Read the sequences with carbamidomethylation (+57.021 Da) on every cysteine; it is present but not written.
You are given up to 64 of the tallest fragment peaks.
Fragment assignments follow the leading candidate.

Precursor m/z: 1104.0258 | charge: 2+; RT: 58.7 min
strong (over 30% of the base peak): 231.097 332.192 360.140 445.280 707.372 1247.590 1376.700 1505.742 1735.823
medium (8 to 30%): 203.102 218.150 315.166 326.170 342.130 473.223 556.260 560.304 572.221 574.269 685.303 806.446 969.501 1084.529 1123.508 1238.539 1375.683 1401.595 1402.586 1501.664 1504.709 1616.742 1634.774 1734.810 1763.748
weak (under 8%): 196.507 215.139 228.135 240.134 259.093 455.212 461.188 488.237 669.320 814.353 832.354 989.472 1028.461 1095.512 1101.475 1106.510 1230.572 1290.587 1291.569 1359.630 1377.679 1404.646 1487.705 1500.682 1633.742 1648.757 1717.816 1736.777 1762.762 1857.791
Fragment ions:
- 218.150: y2 +AK
- 332.192: y3 +N
- 445.280: y4 +L
- 560.304: y5 +D
- 707.372: y6 +F
- 806.446: y7 +V
- 969.501: y8 +Y
- 1084.529: y9 +D
- 1247.590: y10 +Y
- 1375.683: y11 +K
- 1504.709: y12 +E
- 1734.810: y14 +TE
- 231.097: b2 +TE
- 360.140: b3 +E
- 473.223: b4 +I
- 574.269: b5 +T
- 832.354: b7 +EE
- 1123.508: b9 +KY
- 1238.539: b10 +D
- 1401.595: b11 +Y
- 1500.682: b12 +V
- 1762.762: b14 +FD
- 315.166: y3-NH3
- 1230.572: y10-NH3
- 1487.705: y12-NH3
- 1616.742: y13-NH3
- 342.130: b3-H2O
- 455.212: b4-H2O
- 556.260: b5-H2O
- 685.303: b6-H2O
- 814.353: b7-H2O
- 203.102: a2
- 1095.512: precursor-NH3^2
- 215.139: internal IT
- 228.135: internal LN
- 259.093: internal EE
- 488.237: internal TEEK
Top candidate: TEEITEEKYDYVFDLNAK
ID confidence: high
Monoisotopic mass: 2206.0318 Da; Backbone bonds with an ion: 15 of 17; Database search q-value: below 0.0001; Protein: Putative tetrahydroxynaphthalene reductase (teh, A7DWM4); Protein positions: 108-125; Organism: Sordaria macrospora; Observed mass: 2206.037 Da; Residues whose order the peaks leave open: T1-E2, A17-K18

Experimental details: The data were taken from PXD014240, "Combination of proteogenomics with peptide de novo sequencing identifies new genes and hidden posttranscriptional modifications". Organism of origin: Sordaria macrospora. Sample conditions: strain: R19027 (wild type); genotype: wild type; genome: PRJNA391581; material: mycelium; time: 7 days; medium: BMM liquid medium; method: trypsin digestion, pH 8. Peptides were produced with trypsin as the protease.